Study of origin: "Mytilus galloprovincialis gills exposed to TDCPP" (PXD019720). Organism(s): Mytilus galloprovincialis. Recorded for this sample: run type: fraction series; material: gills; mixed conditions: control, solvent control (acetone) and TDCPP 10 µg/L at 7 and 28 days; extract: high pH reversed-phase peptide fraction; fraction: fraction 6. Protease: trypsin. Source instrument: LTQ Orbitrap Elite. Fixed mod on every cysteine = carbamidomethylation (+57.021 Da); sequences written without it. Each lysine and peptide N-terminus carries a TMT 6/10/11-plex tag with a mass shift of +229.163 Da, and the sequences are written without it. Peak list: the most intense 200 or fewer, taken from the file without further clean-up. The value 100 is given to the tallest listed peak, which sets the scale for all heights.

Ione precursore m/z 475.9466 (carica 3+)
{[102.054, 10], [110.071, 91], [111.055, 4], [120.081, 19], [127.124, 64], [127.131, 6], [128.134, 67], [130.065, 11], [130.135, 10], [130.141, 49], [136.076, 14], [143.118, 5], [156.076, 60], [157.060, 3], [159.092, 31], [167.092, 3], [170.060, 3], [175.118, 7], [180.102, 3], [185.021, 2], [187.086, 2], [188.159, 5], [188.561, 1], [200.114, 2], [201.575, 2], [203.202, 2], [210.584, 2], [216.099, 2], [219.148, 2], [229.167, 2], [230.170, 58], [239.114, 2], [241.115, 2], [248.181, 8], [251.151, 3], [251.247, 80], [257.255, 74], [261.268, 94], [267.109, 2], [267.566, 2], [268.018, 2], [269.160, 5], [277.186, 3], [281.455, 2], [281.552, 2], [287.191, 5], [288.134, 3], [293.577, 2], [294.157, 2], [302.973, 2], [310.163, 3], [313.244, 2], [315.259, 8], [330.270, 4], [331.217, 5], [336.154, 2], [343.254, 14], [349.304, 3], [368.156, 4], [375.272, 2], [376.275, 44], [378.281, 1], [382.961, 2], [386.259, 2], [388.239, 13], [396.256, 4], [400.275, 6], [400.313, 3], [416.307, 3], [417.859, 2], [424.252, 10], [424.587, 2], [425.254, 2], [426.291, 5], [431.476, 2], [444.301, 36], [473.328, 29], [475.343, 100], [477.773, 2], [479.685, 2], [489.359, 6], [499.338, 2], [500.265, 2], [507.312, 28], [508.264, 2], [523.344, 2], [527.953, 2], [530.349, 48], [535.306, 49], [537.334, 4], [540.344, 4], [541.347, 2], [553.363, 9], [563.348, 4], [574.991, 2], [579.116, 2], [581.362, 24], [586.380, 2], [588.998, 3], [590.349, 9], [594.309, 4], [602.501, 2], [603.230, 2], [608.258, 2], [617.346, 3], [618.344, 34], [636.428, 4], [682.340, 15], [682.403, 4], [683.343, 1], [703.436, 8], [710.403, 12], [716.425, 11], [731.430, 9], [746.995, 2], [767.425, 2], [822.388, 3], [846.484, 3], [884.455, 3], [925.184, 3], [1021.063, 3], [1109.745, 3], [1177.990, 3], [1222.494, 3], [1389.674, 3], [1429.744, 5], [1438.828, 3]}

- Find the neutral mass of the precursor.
  By the relation M = (m/z − 1.00728) × 3, M is 1424.818 Da.

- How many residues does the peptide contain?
  Peptide length = 8 residues.

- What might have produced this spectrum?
  1. ITHEWGPK 99%

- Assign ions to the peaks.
  376.28 (y1), 473.33 (y2), 530.35 (y3), 716.43 (y4), 343.25 (b1), 444.30 (b2), 581.36 (b3), 710.40 (b4), 426.29 (b2-H2O), 563.35 (b3-H2O), 315.26 (a1), 416.31 (a2), 553.36 (a3), 682.40 (a4), 368.16 (int(THE)), 102.05 (immonium E), 110.07 (immonium H), 159.09 (immonium W), 230.17 (intact tag), 127.12 (reporter ion), 127.13 (reporter ion), 128.13 (reporter ion), 130.14 (reporter ion), 130.14 (reporter ion)

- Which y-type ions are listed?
  y1, y2, y3 and y4.

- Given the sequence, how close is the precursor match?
  Expected m/z 475.9467; deviation -0.1 ppm.